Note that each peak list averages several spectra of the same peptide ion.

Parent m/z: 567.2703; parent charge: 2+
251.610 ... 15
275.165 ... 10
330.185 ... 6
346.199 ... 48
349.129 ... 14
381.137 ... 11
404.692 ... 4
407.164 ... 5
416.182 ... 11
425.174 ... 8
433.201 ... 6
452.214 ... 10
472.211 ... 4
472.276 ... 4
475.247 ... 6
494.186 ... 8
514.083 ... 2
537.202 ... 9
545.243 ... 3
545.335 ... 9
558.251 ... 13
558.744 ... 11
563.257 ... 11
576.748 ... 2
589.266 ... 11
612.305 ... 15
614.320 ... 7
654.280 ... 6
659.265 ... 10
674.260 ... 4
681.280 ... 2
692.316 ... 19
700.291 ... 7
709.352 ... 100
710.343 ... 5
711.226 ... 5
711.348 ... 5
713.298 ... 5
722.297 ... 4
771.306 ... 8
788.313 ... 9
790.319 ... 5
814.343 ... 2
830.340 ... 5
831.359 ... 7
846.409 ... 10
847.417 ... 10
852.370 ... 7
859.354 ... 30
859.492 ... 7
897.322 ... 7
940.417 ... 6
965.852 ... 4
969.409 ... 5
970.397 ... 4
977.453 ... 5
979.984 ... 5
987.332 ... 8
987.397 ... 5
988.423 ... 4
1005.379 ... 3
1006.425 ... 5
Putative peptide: GTEHPHEAQK
Confidence in the match: 99%
PTMs: none; Calculated mass: 1132.5261 Da
Peaks accounted for: 275.165 y(2), 346.199 y(3), 475.247 y(4), 612.305 y(5), 709.352 y(6), 846.409 y(7), 425.174 b(4), 659.265 b(6), 788.313 b(7), 859.354 b(8), 987.397 b(9), 692.316 y(6)-NH3, 407.164 b(4)-H2O, 969.409 b(9)-H2O, 970.397 b(9)-NH3, 831.359 a(8), 558.251 p-H2O^2, 558.744 p-NH3^2, 847.417 y(7)+i

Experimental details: Organism: Zea mays. Which fragmentation method? CID.